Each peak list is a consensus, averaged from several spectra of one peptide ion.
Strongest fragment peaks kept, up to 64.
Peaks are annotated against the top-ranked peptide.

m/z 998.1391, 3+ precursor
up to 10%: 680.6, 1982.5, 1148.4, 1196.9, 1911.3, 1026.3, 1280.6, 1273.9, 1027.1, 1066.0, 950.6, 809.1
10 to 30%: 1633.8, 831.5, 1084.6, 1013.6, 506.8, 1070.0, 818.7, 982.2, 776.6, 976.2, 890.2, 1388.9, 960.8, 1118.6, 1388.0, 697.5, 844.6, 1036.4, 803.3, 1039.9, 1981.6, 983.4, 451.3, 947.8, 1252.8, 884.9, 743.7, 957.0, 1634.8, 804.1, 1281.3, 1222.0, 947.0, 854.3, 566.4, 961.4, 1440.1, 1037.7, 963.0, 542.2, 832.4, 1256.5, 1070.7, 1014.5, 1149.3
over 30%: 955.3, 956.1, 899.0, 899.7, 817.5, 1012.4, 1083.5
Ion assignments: y1 at 451.3 | y6(2+) at 506.8 | y7(2+) at 542.2 | y2 at 566.4 | y9(2+) at 680.6 | y3 at 697.5 | b10(2+) at 743.7 | b11(2+) at 817.5 | y4 at 844.6 | b12(2+) at 899.0 | b13(2+) at 955.3 | b14-H2O(2+) at 982.2 | y6 at 1012.4 | b6 or y15(2+) at 1036.4 | b15(2+) at 1039.9 | b16-H2O(2+) at 1066.0 | y7 at 1083.5 | y7+i at 1084.6 | b17(2+) at 1148.4 | y8 at 1196.9 | b11 at 1633.8 | b11+i at 1634.8
Best hit: [iTRAQ8plex]-Q[Gln->pyro-Glu]YNLDN[Deamidated]MM[Oxidation]DGFYIAPAFMDK[iTRAQ8plex]
Estimated probability: 0.35
Lower-ranked matches: [iTRAQ8plex]-Q[Gln->pyro-Glu]YNLDN[Deamidated]M[Oxidation]MDGFYIAPAFMDK[iTRAQ8plex] (0.30); [iTRAQ8plex]-Q[Gln->pyro-Glu]YN[Deamidated]LDNMM[Oxidation]DGFYIAPAFMDK[iTRAQ8plex] (0.25)
The doubt is over which residue is modified.
Source protein: Ribulose bisphosphate carboxylase/oxygenase activase, chloroplastic (RCA, P10896); Residues: 121-140; Taxon: Arabidopsis thaliana

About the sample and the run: The sample under study is from Arabidopsis thaliana. The fragments were produced by CID. Fragment masses are of low resolution, good to about 0.5 m/z.